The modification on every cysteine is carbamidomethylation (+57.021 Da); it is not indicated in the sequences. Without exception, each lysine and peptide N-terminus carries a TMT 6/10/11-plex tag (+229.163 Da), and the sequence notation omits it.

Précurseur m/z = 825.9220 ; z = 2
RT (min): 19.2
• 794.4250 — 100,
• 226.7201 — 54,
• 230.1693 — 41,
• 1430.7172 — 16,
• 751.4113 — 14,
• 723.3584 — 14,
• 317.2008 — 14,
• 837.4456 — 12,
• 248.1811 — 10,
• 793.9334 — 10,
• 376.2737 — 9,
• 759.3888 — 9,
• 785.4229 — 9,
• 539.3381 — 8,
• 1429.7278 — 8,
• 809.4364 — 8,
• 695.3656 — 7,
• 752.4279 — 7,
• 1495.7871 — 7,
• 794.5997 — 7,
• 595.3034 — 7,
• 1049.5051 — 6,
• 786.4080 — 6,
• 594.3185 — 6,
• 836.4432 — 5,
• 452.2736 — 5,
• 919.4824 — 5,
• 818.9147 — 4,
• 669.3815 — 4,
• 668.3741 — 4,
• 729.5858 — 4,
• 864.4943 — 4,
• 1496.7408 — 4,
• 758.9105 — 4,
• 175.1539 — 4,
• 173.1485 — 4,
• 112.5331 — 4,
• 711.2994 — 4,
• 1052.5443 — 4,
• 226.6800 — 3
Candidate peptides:
1. SYNELM(+15.99)EYK (prob. 90%)
Modifications: oxidation on M6; Matched intensity: 31%; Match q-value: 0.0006
Fragment annotation:
230.1693: tag ion
317.2008: b1
376.2737: y1
452.2736: a2
539.3381: y2
594.3185: b3
668.3741: y3
723.3584: b4
751.4113: y4-CH4SO
793.9334: precursor-CH4SO++
836.4432: b5
864.4943: y5-CH4SO
919.4824: b6-CH4SO

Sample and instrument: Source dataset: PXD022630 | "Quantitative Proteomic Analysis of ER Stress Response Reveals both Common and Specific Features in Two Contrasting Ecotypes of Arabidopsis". The analysed material came from Arabidopsis thaliana. Sample conditions: material: whole seedlings. Enzyme used for proteolysis: trypsin. MS2 spectra: HCD, acquired on Q Exactive.